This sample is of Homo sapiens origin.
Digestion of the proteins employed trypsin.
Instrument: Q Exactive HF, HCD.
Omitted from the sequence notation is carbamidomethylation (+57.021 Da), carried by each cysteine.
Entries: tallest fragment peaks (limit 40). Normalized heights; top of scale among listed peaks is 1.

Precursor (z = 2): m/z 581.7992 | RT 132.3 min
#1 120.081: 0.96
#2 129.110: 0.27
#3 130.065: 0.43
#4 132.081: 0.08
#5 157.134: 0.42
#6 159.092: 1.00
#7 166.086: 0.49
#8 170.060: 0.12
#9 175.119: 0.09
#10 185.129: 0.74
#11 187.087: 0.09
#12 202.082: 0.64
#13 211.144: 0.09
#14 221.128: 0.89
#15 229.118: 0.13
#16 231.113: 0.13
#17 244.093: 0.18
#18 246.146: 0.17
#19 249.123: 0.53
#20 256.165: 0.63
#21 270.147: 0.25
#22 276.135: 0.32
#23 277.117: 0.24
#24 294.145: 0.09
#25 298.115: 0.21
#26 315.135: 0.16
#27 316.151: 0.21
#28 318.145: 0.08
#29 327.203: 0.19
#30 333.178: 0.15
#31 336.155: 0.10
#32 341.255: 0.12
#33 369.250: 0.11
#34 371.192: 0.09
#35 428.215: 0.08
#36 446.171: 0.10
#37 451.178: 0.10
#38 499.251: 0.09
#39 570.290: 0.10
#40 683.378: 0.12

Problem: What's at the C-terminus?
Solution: Phenylalanine, written F.

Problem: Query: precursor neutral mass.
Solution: 1161.584 Da; that is (m/z − 1.00728) times 2.

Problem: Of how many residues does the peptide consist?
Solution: Length: 10 residues.

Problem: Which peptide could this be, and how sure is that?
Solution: LAALADQWQF
Match probability: 0.99

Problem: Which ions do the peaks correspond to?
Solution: 166.086 is y1, 294.145 is y2, 185.129 is b2, 256.165 is b3, 369.250 is b4, 683.378 is b7, 276.135 is y2-H2O, 277.117 is y2-NH3, 157.134 is a2, 341.255 is a4, 244.093 is internal DQ, 327.203 is internal AALA, 371.192 is internal ALAD, 428.215 is internal LADQ, 120.081 is imm. F, 159.092 is imm. W

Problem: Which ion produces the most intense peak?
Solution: The peak at m/z 159.092 is the ion imm. W, which here means the immonium ion of tryptophan.

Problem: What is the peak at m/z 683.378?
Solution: The ion b7 accounts for m/z 683.378: the first 7 residues (LAALADQ), charge 1+.

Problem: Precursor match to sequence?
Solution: Since the calculated m/z is 581.7982, the error works out to +1.7 ppm.

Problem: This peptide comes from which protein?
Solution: Spectrin alpha chain, non-erythrocytic 1 (SPTAN1, Q13813), residues 1633 to 1642.